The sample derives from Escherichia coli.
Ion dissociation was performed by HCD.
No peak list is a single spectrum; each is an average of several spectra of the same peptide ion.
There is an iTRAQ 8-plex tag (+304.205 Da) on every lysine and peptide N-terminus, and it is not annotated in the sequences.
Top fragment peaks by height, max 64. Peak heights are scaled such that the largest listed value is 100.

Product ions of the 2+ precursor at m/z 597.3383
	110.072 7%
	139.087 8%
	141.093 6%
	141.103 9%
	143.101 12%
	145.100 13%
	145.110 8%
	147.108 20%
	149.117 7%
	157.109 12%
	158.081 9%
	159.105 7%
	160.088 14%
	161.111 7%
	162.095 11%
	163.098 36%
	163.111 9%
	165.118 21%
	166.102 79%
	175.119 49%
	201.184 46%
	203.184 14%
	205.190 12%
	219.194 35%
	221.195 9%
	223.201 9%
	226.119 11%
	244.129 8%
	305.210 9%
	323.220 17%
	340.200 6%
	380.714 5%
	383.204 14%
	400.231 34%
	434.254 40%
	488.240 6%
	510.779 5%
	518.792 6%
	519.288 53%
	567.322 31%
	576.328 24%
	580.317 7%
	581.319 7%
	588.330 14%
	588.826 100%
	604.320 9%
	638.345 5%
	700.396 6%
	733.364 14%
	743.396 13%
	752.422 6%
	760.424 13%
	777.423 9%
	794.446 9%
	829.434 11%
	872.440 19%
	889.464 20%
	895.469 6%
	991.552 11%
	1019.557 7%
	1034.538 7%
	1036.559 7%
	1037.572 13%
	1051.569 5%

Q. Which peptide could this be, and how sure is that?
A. EFGRPQR
Conf.: 0.98
Close rivals: none found

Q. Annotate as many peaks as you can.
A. 157.109 -> y1-H2O, 175.119 -> y1, 305.210 -> whole tag, 380.714 -> y6(2+), 383.204 -> y3-NH3, 400.231 -> y3, 434.254 -> b1, 581.319 -> b2, 588.330 -> precursor-H2O(2+), 588.826 -> precursor-NH3(2+), 638.345 -> b3, 743.396 -> y6-NH3, 760.424 -> y6, 777.423 -> b4-NH3, 794.446 -> b4, 991.552 -> a6, 1019.557 -> b6